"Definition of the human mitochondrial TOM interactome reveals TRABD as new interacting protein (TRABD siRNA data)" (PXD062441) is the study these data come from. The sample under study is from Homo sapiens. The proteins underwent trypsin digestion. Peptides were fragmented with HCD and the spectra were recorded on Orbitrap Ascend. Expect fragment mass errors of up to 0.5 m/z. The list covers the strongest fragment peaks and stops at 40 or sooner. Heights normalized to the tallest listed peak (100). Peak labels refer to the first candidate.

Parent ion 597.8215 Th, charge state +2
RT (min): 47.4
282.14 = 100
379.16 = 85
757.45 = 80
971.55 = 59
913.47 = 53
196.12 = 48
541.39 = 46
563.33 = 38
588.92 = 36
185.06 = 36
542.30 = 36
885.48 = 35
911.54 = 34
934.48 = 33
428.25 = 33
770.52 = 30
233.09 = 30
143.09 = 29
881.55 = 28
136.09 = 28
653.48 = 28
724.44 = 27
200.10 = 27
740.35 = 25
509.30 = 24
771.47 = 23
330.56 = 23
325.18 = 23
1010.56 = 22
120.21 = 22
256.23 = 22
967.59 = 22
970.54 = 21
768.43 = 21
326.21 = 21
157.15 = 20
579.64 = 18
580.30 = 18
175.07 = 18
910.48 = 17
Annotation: y1 185.06, y2 282.14, precursor-H2O 2+ 588.92, y5 653.48, y6 768.43, y7 881.55, b7 913.47, b8 1010.56
ID: FR[Label:13C(6)15N(4)]IDELEPR[Label:13C(6)15N(4)] (confidence 0.99)
Elemental formula: C40[13C]12H83N7[15N]8O16
Matched intensity: 24%
Protein match: Neutral alpha-glucosidase AB (GANAB, Q14697)
Taxon: Homo sapiens